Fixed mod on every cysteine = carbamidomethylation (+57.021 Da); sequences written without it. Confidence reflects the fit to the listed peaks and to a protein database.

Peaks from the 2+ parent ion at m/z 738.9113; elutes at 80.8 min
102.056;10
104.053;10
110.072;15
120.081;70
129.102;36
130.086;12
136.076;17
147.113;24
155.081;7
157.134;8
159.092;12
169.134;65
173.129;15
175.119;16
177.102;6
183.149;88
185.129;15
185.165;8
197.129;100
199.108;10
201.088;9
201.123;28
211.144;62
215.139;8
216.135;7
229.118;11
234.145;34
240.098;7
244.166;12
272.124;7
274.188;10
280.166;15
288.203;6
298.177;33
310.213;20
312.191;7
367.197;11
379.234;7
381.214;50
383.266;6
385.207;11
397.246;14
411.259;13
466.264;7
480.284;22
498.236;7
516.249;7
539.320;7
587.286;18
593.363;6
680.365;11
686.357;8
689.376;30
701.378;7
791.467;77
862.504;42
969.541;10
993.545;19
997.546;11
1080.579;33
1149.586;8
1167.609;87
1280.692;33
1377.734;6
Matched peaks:
m/z 197.13: b2
m/z 183.15: internal-PL-CO
m/z 1167.61: y11
m/z 791.47: y7
m/z 120.08: F immonium
m/z 169.13: a2
m/z 211.14: internal-PL
m/z 381.21: y3
m/z 862.50: y8
m/z 129.10: y1-H2O
m/z 234.15: y2
m/z 1280.69: y12
m/z 298.18: internal-PLS
m/z 1080.58: y10
m/z 689.38: y13++
m/z 201.12: internal-LS
m/z 147.11: y1
m/z 480.28: y4
m/z 310.21: b3
m/z 993.55: y9
m/z 587.29: internal-PLSSMA
m/z 280.17: internal-PLS-H2O
m/z 173.13: internal-LS-CO
m/z 397.25: b4
m/z 411.26: internal-PTLV
m/z 130.09: y1-NH3
m/z 385.21: internal-PLSS
m/z 680.37: y13-H2O++
m/z 997.55: b10
m/z 104.05: M immonium
m/z 199.11: internal-PT
m/z 969.54: a10
m/z 686.36: b7
m/z 215.14: internal-TL
m/z 312.19: internal-PTL
m/z 516.25: internal-PLSSM
m/z 466.26: b5-H2O
m/z 379.23: b4-H2O
m/z 216.14: y2-H2O
m/z 593.36: y5
m/z 1377.73: y13
Top hit: VPLSSMAPTLVFSK
Certainty: 99%
Alternative assignments: nothing close
Molecular formula: C68H113N15O19S | Error: +1.5 ppm | Bonds covered: 12 of 13 | Protein: Glutathione hydrolase proenzyme (ggt, Q1DCI3) | Observed mass: 1475.808 Da

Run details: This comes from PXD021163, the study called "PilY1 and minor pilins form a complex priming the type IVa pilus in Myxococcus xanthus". Source species: Myxococcus xanthus DK 1622. Recorded for this sample: strain: DK1622 derivative. The protease used was trypsin. Run on Q Exactive.